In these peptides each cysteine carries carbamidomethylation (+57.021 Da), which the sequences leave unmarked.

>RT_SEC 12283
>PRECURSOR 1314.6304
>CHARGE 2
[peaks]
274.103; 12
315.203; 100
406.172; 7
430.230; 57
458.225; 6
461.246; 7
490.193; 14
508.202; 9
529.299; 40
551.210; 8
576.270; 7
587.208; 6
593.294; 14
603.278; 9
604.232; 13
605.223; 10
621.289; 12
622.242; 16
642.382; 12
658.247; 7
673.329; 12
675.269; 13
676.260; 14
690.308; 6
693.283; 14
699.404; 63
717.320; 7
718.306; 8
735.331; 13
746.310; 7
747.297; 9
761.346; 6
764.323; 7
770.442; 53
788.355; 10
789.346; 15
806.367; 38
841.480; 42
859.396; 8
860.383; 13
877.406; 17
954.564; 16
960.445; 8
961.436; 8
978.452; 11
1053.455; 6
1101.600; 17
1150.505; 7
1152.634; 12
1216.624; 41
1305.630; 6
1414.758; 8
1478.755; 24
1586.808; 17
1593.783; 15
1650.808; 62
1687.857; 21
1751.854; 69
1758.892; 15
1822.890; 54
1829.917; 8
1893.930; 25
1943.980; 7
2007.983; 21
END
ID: AISEGYNAATGDYVDM[+15.9949]LAAGIVDPAK
Confidence in the match: very strong
Modified residues: oxidation on M16 | Chemical formula: C114H178N28O41S | Matched intensity: 84% | Measured neutral mass: 2627.246 Da | Order not shown by the fragments: A1-G5, Y13-V14, P24-K26
Assigned peaks: 274.103 (SEG internal), 315.203 (y3), 406.172 (GYNA internal), 430.230 (y4), 458.225 (b5), 529.299 (y5), 593.294 (a6), 603.278 (b6-H2O), 621.289 (b6), 642.382 (y6), 699.404 (y7), 717.320 (b7-H2O), 718.306 (b7-NH3), 735.331 (b7), 770.442 (y8), 788.355 (b8-H2O), 789.346 (b8-NH3), 806.367 (b8), 841.480 (y9), 859.396 (b9-H2O), 860.383 (b9-NH3), 877.406 (b9), 954.564 (y10), 960.445 (b10-H2O), 978.452 (b10), 1101.600 (y11), 1150.505 (b12), 1152.634 (y12-CH4SO), 1216.624 (y12), 1305.630 (parent-H2O^2), 1414.758 (y14-CH4SO), 1478.755 (y14), 1586.808 (y16-CH4SO), 1593.783 (y15), 1650.808 (y16), 1687.857 (y17-CH4SO), 1751.854 (y17), 1758.892 (y18-CH4SO), 1822.890 (y18), 1829.917 (y19-CH4SO), 1893.930 (y19), 1943.980 (y20-CH4SO), 2007.983 (y20)

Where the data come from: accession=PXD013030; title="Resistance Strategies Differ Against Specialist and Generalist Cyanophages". Sample details: organism: Synechococcus; treatment: cyanophage infection. Proteolysis was carried out with trypsin. These are HCD spectra acquired on Q Exactive.